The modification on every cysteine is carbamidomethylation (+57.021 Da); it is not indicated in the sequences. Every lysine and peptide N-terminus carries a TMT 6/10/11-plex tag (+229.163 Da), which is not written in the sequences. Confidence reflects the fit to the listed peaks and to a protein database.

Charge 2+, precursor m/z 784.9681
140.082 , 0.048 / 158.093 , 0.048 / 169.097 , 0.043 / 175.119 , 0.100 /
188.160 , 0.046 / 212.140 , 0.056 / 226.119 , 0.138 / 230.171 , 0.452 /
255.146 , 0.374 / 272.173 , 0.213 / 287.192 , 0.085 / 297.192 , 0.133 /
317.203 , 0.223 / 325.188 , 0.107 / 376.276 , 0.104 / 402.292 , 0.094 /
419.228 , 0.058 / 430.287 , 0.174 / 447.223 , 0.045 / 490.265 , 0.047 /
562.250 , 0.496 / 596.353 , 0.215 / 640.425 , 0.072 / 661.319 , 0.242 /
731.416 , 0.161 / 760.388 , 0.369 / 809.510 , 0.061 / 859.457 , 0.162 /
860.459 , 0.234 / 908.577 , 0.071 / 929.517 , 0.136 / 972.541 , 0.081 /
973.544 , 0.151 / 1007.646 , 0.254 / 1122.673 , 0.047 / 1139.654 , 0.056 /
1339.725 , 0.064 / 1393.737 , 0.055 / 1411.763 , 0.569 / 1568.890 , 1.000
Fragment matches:
mz,ion
230.171,tag ion
317.203,b1
430.287,b2
731.416,y4
929.517,y6
376.276,y1
402.292,a2
640.425,b4
1139.654,y8
Hits:
- SLPLPTPEEK, 90%
Theoretical neutral mass: 1567.9227 Da | Precursor mass error: -0.7 ppm | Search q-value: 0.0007 | Protein match: NHS-like protein 1 (NHSL1, Q5SYE7) | Location: 198-207 | Species: Homo sapiens | Measured neutral mass: 1567.922 Da

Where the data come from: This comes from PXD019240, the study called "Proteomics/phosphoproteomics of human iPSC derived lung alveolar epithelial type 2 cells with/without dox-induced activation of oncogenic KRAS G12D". Sample from Homo sapiens. Sample conditions: strain: iPSC line with NKX2-1 GFP and SFTPC tdTomato reporters; material: iPSC-derived alveolar epithelial type 2 cells; genotype: doxycycline-inducible KRAS G12D in AAVS1; extract: whole proteome; tmt mix: doxycycline vs vehicle. Digestion protease: trypsin. For these measurements the instrument was Q Exactive HF-X. Fragments with a clear isotope pattern were recalculated as singly charged ions.